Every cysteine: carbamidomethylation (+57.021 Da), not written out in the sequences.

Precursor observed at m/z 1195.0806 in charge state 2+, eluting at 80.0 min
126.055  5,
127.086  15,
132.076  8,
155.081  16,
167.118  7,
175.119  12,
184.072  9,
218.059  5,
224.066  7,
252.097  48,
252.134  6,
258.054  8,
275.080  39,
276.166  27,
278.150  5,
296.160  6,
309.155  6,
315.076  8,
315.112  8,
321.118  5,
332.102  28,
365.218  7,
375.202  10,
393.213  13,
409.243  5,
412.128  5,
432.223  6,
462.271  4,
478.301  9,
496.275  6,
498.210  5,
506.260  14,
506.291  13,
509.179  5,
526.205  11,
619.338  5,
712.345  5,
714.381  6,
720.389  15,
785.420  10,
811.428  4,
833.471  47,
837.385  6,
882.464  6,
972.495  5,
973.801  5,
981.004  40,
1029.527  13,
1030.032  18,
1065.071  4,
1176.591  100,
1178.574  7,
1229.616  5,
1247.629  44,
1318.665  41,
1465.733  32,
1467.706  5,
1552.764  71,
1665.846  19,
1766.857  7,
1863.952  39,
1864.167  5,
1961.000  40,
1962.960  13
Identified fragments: 1176.59 [y10] | 1552.76 [y14] | 833.47 [y7] | 1247.63 [y11] | 1318.67 [y12] | 981.00 [y18^2+] | 1961.00 [y18] | 275.08 [b2] | 1863.95 [y17] | 1465.73 [y13] | 332.10 [b3] | 276.17 [y2] | 1665.85 [y15] | 1030.03 [y19^2+ isotope] | 155.08 [internal GP] | 720.39 [y6] | 127.09 [internal GP-CO] | 506.26 [y4] | 1029.53 [y19^2+] | 393.21 [internal PPPT] | 175.12 [y1] | 526.21 [b5] | 258.05 [b2-NH3] | 315.08 [b3-NH3] | 315.11 [internal CGP] | 252.13 [internal GPP] | 496.28 [internal PPTLS] | 296.16 [internal PPT] | 837.39 [b8] | 412.13 [b4-NH3] | 498.21 [a5] | 619.34 [y5] | 509.18 [b5-NH3] | 409.24 [internal PPTL] | 278.15 [internal PPT-H2O] | 218.06 [internal CG] | 1229.62 [y11-H2O] | 972.50 [y18-NH3^2+]
Proposed sequence: NCGPPPTLSFAAPMDITLTETR
Probability correct: 0.99
Modifications: only the fixed ones
Elemental formula: C103H165N27O34S2
Theoretical neutral mass: 2388.1454 Da
Share of listed intensity explained: 78%
Bond coverage: 16 of 21
Protein match: C4b-binding protein alpha chain (C4BPA, P04003)
Observed mass: 2388.147 Da

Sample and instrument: Species of origin: Homo sapiens. Sample details: clinical group: histologically normal; time: adult; material: urinary bladder; extract: basic reversed-phase peptide fractionation; method: basic reversed-phase fractionation, LTQ Orbitrap Elite; fraction: 20. The spectra were recorded with HCD fragmentation.